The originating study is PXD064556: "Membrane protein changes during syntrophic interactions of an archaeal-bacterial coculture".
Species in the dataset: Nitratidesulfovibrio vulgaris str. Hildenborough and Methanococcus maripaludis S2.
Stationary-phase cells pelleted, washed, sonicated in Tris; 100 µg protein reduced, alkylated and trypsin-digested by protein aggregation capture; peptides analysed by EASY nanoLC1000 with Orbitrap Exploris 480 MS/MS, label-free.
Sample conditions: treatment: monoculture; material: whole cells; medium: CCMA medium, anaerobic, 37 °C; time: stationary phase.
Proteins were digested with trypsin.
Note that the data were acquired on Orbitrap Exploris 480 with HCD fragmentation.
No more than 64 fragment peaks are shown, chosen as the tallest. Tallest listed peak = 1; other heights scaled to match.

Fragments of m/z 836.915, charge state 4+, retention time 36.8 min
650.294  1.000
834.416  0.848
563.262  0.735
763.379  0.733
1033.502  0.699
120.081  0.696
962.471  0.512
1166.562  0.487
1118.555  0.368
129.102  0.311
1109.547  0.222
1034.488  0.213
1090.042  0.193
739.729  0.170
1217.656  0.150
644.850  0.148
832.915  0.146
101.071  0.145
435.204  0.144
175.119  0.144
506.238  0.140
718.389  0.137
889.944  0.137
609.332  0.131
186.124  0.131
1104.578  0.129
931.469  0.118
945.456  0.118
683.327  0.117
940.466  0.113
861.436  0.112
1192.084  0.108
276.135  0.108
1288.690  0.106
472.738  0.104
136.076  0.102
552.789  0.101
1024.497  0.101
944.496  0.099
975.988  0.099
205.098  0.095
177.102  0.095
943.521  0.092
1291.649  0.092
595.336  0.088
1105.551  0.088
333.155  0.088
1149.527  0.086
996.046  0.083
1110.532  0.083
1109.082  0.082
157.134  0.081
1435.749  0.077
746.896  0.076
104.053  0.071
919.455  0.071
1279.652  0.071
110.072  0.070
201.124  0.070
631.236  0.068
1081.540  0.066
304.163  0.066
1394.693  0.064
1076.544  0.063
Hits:
- GKYGEEKVNVIAFGGDGGTADIGFQALSGAMER (99%)
PTMs: none
Theoretical neutral mass: 3343.6143 Da
Bonds covered: 23 of 32
Protein: Pyruvate oxidoreductase (Synthase) subunit beta (porB, Q6LX48)
Precursor neutral mass: 3343.631 Da
Order not shown by the fragments: G1-K2, Y3-V10, G15-D16
Peak labels: 101.071 Q immonium, 104.053 M immonium, 120.081 F immonium, 136.076 Y immonium, 175.119 y1, 177.102 FG-CO internal, 186.124 b2, 201.124 LS internal, 205.098 FG internal, 276.135 FQ internal, 304.163 y2, 333.155 GFQ internal, 435.204 y3, 472.738 y9-H2O++, 506.238 y4, 552.789 b10++, 563.262 y5, 609.332 b11++, 644.850 b12++, 650.294 y6, 718.389 b13++, 746.896 b14++, 763.379 y7, 832.915 b16++, 834.416 y8, 861.436 b17++, 889.944 b18++, 931.469 b19-H2O++, 940.466 b19++, 945.456 y9-NH3, 962.471 y9, 975.988 b20++, 1024.497 b21-H2O++, 1033.502 b21++, 1090.042 b22++, 1104.578 b10, 1109.547 y10, 1118.555 b23++, 1149.527 y11-NH3, 1166.562 y11, 1192.084 b24++, 1217.656 b11, 1279.652 y12, 1288.690 b12, 1291.649 b26++, 1394.693 y13, 1435.749 b13